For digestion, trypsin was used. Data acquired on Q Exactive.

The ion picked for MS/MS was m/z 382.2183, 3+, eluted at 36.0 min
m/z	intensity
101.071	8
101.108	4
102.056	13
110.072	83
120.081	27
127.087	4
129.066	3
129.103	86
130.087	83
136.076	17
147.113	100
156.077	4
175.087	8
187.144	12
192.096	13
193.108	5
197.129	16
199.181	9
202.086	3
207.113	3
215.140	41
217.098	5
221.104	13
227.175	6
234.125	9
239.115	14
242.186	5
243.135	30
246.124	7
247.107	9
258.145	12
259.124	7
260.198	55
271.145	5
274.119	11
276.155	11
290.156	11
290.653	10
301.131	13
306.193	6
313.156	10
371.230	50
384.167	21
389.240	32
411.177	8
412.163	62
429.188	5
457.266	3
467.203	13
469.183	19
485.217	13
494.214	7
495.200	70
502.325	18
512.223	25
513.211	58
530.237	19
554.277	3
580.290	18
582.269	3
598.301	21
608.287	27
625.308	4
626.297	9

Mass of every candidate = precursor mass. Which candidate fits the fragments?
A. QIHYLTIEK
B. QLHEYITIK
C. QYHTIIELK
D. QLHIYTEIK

Final answer: C, QYHTIIELK.

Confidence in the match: 99%
Peak labels: 101.071: a1, 101.108: imm(K), 102.056: imm(E), 110.072: imm(H), 129.103: y1-18, 130.087: y1-17, 136.076: imm(Y), 147.113: y1, 187.144: int(TI-28), 197.129: int(TI-18), 199.181: int(II-28), 215.140: int(TI), 221.104: int(HT-18), 227.175: int(II), 239.115: int(HT), 242.186: y2-18, 243.135: int(IE), 260.198: y2, 274.119: b2-18, 301.131: int(YH), 313.156: b5-18(2+), 371.230: y3-18, 389.240: y3, 411.177: b3-18, 412.163: b3-17, 429.188: b3, 457.266: int(TIIE), 502.325: y4, 512.223: b4-18, 513.211: b4-17, 530.237: b4, 625.308: b5-18, 626.297: b5-17